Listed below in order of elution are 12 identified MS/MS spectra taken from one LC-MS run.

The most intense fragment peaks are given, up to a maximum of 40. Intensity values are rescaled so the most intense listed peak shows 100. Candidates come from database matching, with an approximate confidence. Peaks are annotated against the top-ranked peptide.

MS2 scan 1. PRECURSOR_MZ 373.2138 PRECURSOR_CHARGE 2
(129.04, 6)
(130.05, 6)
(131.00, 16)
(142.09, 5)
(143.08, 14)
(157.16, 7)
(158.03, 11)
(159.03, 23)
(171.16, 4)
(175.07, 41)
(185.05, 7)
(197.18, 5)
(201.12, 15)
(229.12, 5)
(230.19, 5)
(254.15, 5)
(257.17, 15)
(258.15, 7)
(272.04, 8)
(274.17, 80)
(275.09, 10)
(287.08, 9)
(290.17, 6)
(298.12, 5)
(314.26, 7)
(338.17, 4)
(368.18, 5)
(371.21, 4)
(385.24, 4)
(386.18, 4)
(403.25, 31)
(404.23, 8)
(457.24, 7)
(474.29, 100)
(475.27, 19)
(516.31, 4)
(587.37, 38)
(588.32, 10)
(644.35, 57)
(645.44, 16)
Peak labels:
175.07	y1 +R
274.17	y2 +V
403.25	y3 +E
474.29	y4 +A
587.37	y5 +L
644.35	y6 +G
159.03	b2 +TG
272.04	b3 +L
157.16	y1-H2O
158.03	y1-NH3
257.17	y2-NH3
385.24	y3-H2O
386.18	y3-NH3
457.24	y4-NH3
254.15	b3-H2O
131.00	a2
404.23	y3 iso1
475.27	y4 iso1
588.32	y5 iso1
645.44	y6 iso1
Peptide: TGLAEVR - 99%

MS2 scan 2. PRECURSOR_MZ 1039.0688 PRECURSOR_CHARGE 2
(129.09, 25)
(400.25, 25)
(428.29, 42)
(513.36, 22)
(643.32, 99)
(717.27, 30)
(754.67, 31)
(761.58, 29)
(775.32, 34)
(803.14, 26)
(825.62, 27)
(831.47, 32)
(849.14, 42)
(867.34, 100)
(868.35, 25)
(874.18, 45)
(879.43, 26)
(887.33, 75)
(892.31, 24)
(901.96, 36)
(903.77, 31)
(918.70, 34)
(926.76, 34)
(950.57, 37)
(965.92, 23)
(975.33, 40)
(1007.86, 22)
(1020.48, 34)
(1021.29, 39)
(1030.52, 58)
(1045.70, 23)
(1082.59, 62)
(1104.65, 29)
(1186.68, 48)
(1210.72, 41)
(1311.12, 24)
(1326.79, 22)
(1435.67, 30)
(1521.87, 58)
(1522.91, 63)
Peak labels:
643.32	y6
1082.59	y10
1210.72	y11 +K
1521.87	y14 +PVD
761.58	y14^2
825.62	y15^2 +K
903.77	y17^2 +GV
428.29	b5
867.34	b9
965.92	b19^2
129.09	y1-H2O
400.25	a5 or y4-H2O
1030.52	precursor-H2O^2
868.35	b9 iso1
1522.91	y14 iso1
Peptide: AAEGVKPVDKPDVQPQLGTK - 90%

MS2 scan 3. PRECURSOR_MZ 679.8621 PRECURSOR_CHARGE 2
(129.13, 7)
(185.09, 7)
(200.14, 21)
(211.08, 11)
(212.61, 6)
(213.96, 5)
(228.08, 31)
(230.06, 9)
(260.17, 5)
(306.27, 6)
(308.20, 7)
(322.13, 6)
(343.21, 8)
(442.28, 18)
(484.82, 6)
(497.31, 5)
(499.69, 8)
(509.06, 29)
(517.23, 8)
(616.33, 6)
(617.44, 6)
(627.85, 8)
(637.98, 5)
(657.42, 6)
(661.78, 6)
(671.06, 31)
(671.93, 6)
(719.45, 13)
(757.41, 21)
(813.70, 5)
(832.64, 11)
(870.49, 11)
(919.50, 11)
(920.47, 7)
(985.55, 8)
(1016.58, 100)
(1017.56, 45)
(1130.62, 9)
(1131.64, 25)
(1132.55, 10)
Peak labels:
260.17	y2 +LK
517.23	y4 +EK
719.45	y6 +SD
832.64	y7 +I
919.50	y8 +S
1016.58	y9 +P
509.06	y9^2
1131.64	y10 +D
228.08	b2 +NL
343.21	b3 +D
129.13	y1-H2O
211.08	b2-NH3
200.14	a2
671.06	precursor-H2O^2
920.47	y8 iso1
1017.56	y9 iso1
1132.55	y10 iso1
Peptide: NLDPSISDEKLK - 99%

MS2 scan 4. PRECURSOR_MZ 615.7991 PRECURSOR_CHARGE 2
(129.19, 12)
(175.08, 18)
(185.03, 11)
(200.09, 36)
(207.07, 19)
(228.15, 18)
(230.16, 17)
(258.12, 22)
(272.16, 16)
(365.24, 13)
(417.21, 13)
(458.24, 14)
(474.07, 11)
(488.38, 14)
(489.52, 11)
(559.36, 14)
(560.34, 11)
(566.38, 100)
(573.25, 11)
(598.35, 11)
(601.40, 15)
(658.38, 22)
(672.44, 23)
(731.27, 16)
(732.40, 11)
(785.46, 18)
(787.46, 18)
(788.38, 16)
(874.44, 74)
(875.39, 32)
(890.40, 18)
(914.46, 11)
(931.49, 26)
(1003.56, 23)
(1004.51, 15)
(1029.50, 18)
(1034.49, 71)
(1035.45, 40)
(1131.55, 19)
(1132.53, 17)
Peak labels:
175.08	y1 +R
272.16	y2 +P
458.24	y3 +W
559.36	y4 +T
658.38	y5 +V
787.46	y6 +E
874.44	y7 +S
1034.49	y8 +C[Carbamidomethyl]
1131.55	y9 +P
566.38	y9^2
573.25	b5
672.44	b6 +V
931.49	a8
875.39	y7 iso1
1035.45	y8 iso1
1132.53	y9 iso1
Peptide: VPC[Carbamidomethyl]SEVTWPR - 99%

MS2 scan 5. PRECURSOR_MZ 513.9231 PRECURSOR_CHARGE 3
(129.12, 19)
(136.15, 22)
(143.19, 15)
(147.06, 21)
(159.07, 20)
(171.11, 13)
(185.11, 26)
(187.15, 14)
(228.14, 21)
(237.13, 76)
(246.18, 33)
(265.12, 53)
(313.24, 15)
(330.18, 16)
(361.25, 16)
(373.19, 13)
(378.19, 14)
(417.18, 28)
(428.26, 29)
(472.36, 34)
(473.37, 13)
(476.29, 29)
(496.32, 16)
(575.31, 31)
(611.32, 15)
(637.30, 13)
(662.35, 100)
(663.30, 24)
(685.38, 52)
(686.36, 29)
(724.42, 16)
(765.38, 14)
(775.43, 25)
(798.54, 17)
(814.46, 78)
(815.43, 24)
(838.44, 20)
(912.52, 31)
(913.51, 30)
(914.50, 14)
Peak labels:
147.06	y1 +K
246.18	y2 +V
361.25	y3 +D
476.29	y4 +D
575.31	y5 +V
662.35	y6 +S
775.43	y7 +L
265.12	b2 +TY
378.19	b3 +I
637.30	b6 +SGD
765.38	b7 +Q
129.12	y1-H2O
228.14	y2-H2O
237.13	a2
136.15	Imm-Y
663.30	y6 iso1
Peptide: TYISGDQLSVDDVK - 99%

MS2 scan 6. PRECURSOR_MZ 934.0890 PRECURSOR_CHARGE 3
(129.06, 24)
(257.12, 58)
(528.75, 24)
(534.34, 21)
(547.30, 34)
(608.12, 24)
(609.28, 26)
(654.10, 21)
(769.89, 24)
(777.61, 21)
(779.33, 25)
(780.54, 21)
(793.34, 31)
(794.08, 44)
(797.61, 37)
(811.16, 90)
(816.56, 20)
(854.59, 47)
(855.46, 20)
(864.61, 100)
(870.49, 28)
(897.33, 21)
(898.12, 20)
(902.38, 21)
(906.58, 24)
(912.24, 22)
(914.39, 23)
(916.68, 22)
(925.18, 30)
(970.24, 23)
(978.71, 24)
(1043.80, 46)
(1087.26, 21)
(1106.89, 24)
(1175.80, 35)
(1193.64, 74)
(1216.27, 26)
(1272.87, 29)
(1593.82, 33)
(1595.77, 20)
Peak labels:
534.34	y4
1193.64	y10
654.10	y11^2 +L
1593.82	y14 +GTE
797.61	y14^2
897.33	y16^2 +SI
1043.80	y18^2 +EY
1216.27	y21^2 +DDD
811.16	y21^3
1272.87	y22^2 +I
129.06	b2 +GA
257.12	b3 +Q
912.24	b17^2
970.24	y17-H2O^2
Peptide: GAQIDDDEYSIGTELSEESKVEEEK - 90%

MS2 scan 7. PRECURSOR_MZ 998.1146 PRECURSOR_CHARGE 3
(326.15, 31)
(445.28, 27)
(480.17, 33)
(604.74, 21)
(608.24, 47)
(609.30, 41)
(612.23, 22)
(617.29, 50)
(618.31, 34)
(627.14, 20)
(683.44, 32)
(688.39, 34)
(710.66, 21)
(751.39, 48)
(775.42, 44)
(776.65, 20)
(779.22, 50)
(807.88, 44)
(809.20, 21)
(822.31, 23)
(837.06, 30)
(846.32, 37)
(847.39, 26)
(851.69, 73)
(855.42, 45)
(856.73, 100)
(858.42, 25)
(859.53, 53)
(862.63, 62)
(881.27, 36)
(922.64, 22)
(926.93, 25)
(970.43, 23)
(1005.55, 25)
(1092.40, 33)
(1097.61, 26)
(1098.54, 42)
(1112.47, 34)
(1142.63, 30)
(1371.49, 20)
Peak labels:
445.28	y4
617.29	y6 +GD
688.39	y7 +A
775.42	y8 +S
922.64	y9 +M[Oxidation]
1371.49	y13
612.23	b6
683.44	b7 +A
846.32	b8 +Y
847.39	b8 iso1
Peptide: TPAEVNAYLSSPVEYTNSM[Oxidation]M[Oxidation]SAGDAQAR - 90%

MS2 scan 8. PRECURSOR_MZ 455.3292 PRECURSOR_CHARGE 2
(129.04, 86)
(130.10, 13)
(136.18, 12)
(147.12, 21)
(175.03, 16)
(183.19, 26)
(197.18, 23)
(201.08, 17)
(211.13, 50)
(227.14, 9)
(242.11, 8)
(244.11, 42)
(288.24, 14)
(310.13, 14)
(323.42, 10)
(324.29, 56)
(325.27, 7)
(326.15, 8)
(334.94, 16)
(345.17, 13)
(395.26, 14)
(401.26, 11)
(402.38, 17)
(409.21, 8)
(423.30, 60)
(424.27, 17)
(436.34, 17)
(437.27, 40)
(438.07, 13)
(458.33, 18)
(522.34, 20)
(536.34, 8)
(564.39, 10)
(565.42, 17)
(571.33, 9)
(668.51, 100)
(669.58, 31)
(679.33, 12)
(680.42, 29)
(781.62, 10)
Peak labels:
147.12	y1 +K
345.17	y3 +VV
458.33	y4 +I
571.33	y5 +L
668.51	y6 +P
334.94	y6^2
781.62	y7 +I
242.11	b2 +KI
565.42	b5 +PLI
129.04	y1-H2O
669.58	y6 iso1
Peptide: KIPLIVVK - 99%

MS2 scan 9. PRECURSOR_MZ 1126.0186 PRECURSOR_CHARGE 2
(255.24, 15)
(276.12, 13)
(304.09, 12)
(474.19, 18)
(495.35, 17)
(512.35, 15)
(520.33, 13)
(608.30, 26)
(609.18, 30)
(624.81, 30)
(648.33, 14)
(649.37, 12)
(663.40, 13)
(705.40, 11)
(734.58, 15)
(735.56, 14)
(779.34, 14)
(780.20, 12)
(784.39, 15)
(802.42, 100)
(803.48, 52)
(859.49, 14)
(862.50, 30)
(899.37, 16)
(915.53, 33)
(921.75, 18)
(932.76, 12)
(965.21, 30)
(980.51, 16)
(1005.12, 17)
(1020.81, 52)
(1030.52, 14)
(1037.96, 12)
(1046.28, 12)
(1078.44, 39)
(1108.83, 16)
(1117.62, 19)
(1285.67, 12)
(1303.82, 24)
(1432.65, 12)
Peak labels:
520.33	y6
648.33	y8 +GA
705.40	y9 +G
802.42	y10 +P
915.53	y11 +L
1030.52	y12 +D
1303.82	y15 +GSE
1432.65	y16 +E
512.35	b6
784.39	y10-H2O
1285.67	y15-H2O
495.35	b6-NH3
803.48	y10 iso1
Peptide: GGALNVC[Carbamidomethyl]FEGSEDLPGGAGTAGSK - 90%

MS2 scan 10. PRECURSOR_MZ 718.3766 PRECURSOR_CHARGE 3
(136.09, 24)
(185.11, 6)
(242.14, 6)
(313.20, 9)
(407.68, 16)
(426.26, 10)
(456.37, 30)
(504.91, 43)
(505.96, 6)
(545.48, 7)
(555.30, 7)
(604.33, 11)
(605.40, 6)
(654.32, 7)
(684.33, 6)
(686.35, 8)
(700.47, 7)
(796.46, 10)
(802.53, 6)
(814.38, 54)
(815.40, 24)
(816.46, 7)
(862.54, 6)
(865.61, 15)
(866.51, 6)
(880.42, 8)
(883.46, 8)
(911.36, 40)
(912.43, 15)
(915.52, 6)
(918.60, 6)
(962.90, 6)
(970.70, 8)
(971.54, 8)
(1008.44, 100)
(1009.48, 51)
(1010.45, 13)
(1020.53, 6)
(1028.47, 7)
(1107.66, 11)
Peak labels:
814.38	y7
407.68	y7^2
911.36	y8 +P
456.37	y8^2
1008.44	y9 +P
504.91	y9^2
1107.66	y10 +V
1020.53	y19^2
242.14	b2 +LQ
313.20	b3 +A
426.26	b4 +I
654.32	b6 +ID
796.46	b8 +AA
883.46	b9 +S
865.61	b9-H2O
1028.47	b10-H2O
136.09	Imm-Y
815.40	y7 iso1
866.51	b9-H2O iso1
912.43	y8 iso1
1009.48	y9 iso1
Peptide: LQAIIDAASYVPPPPSEEQK - 99%

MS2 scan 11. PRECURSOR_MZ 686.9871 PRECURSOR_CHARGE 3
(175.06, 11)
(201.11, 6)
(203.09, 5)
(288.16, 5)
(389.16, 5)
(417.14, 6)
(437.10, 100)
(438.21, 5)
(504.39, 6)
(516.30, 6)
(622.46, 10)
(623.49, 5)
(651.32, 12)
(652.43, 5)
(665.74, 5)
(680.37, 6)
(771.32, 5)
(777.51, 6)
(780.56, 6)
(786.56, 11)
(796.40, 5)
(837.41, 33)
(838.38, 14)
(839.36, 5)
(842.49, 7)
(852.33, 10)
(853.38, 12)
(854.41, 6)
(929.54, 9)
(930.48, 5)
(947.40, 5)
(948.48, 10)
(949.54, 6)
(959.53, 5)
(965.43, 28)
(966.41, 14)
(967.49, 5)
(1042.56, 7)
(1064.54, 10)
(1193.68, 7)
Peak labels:
288.16	y2 +LR
417.14	y3 +E
504.39	y4 +S
651.32	y5 +F
780.56	y6 +E
837.41	y7 +G
965.43	y8 +Q
1064.54	y9 +V
1193.68	y10 +E
203.09	b2 +AM
947.40	y8-H2O
948.48	y8-NH3
175.06	y1 or a2
652.43	y5 iso1
838.38	y7 iso1
949.54	y8-NH3 iso1
966.41	y8 iso1
Peptide: AMASDFATAEVQGEFSELR - 99%

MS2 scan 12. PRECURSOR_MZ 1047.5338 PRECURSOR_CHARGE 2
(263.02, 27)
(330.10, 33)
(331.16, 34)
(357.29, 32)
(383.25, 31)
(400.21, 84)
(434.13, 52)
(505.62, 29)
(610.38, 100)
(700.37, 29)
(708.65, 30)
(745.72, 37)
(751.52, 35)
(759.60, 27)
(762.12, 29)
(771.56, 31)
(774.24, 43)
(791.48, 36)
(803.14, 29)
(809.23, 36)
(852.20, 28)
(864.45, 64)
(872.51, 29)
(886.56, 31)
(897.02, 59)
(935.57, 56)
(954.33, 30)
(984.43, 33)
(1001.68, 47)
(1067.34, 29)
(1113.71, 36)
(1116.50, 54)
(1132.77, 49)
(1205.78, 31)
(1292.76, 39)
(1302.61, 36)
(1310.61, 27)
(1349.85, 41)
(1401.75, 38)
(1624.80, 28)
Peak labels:
751.52	y7
864.45	y8 +I
935.57	y9 +A
1292.76	y12 +PFL
1349.85	y13 +G
1624.80	y15 +DC[Carbamidomethyl]
357.29	b4
Peptide: AGLDLDC[Carbamidomethyl]GPFLAIFTEGAVK - 90%

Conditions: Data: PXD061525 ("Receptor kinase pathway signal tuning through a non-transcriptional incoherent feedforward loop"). This sample is of Arabidopsis thaliana origin. Sample conditions: treatment: CLE45 peptide; material: roots; dose: 20 nM; time: 3 h treatment; extract: anti-GFP immunoprecipitate, gel lane 15-250 kDa. Peptides were produced with trypsin as the protease. Source instrument: Orbitrap Fusion. Fragment masses are of low resolution, good to about 0.5 m/z.